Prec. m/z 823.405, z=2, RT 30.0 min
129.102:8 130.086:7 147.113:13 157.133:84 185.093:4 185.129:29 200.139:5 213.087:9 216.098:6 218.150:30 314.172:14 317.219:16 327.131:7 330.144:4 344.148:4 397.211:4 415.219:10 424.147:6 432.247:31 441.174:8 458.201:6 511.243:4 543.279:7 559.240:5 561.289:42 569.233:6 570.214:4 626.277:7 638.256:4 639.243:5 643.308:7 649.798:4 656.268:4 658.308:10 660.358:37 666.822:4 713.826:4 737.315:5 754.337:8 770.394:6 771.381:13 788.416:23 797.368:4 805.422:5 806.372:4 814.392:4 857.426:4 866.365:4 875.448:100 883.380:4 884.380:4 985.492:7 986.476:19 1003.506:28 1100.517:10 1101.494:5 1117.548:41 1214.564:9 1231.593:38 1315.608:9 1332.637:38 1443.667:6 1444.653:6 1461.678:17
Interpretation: AIETNNQSQVEDVAK
Confidence: confident, 99%
PTMs: none | Intensity explained: 85% | Bonds covered: 13 of 14 | Residues the ladder does not order: A1-I2
Explained peaks:
129.102 8 y1-H2O
130.086 7 y1-NH3
147.113 13 y1
157.133 84 a2
185.093 4 unknown
185.129 29 b2
200.139 5 y2-H2O
213.087 9 unknown
216.098 6 TN internal
218.150 30 y2
314.172 14 b3
317.219 16 y3
327.131 7 unknown
330.144 4 TNN internal
344.148 4 VED internal
397.211 4 b4-H2O
415.219 10 b4
424.147 6 unknown
432.247 31 y4
441.174 8 unknown
458.201 6 TNNQ internal
511.243 4 unknown
543.279 7 y5-H2O
559.240 5 unknown
561.289 42 y5
569.233 6 unknown
570.214 4 unknown
626.277 7 b6-NH3
638.256 4 unknown
639.243 5 unknown
643.308 7 b6
649.798 4 unknown
656.268 4 unknown
658.308 10 y12-NH3²⁺
660.358 37 y6
666.822 4 y12²⁺
713.826 4 unknown
737.315 5 unknown
754.337 8 b7-NH3
770.394 6 unknown
771.381 13 unknown
788.416 23 y7
797.368 4 unknown
805.422 5 unknown
806.372 4 unknown
814.392 4 unknown
857.426 4 unknown
866.365 4 unknown
875.448 100 y8
883.380 4 unknown
884.380 4 unknown
985.492 7 y9-H2O
986.476 19 y9-NH3
1003.506 28 y9
1100.517 10 y10-NH3
1101.494 5 unknown
1117.548 41 y10
1214.564 9 b11
1231.593 38 y11
1315.608 9 y12-NH3
1332.637 38 y12
1443.667 6 y13-H2O
1444.653 6 y13-NH3
1461.678 17 y13

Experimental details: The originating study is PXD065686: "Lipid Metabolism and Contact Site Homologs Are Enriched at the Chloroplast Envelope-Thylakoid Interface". The biological material was derived from Lathyrus oleraceus. The sample: material: chloroplast membrane fraction; extract: sucrose gradient membrane fraction, in-gel tryptic digest. The protease here was trypsin. Note that the instrument was Orbitrap Eclipse.